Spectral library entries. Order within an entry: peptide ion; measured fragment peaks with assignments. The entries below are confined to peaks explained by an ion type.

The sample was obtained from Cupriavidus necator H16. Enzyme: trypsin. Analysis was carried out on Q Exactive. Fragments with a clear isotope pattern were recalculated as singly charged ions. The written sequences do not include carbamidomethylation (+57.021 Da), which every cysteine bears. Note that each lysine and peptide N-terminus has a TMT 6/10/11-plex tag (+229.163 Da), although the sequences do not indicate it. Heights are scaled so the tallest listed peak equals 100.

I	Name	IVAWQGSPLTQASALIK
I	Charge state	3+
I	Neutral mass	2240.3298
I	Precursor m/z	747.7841
|m/z|Int.|label|
|:-:|:-:|:-:|
|101.072|18|immonium Q|
|143.119|9|int(VA-CO)|
|157.099|4|int(SP-CO)|
|157.135|4|int(AL-CO)|
|159.078|5|int(AS)|
|159.093|25|immonium W|
|167.083|3|int(SP-H2O)|
|171.114|5|int(VA)|
|172.109|4|int(QA-CO)|
|183.151|26|int(PL-CO)|
|185.093|6|int(SP)|
|185.130|5|int(AL)|
|197.130|6|int(LT-H2O)|
|200.104|6|int(QA)|
|211.146|22|int(PL)|
|212.105|11|int(TQ-H2O)|
|215.141|6|int(LT)|
|224.105|3|int(GSP-H2O)|
|230.115|16|int(TQ)|
|230.172|68|intact tag|
|242.115|3|int(GSP)|
|294.183|27|int(PLT-H2O)|
|301.154|5|int(TQA)|
|312.194|14|int(PLT)|
|315.261|12|a1|
|343.256|27|b1|
|358.175|3|int(QASA)|
|376.278|100|y1|
|440.253|9|int(PLTQ)|
|442.326|28|b2|
|489.363|74|y2|
|511.290|4|int(PLTQA)|
|513.363|57|b3|
|602.447|42|y3|
|671.446|6|a4|
|673.484|26|y4|
|699.442|53|b4|
|760.516|44|y5|
|813.540|3|y6-H2O|
|827.504|40|b5|
|831.551|28|y6|
|884.524|41|b6|
|943.560|19|a7|
|953.543|23|b7-H2O|
|959.607|11|y7|
|971.555|84|b7|
|1060.655|9|y8|
|1181.683|10|b9|
|1481.831|9|b12|
Reliability: 99%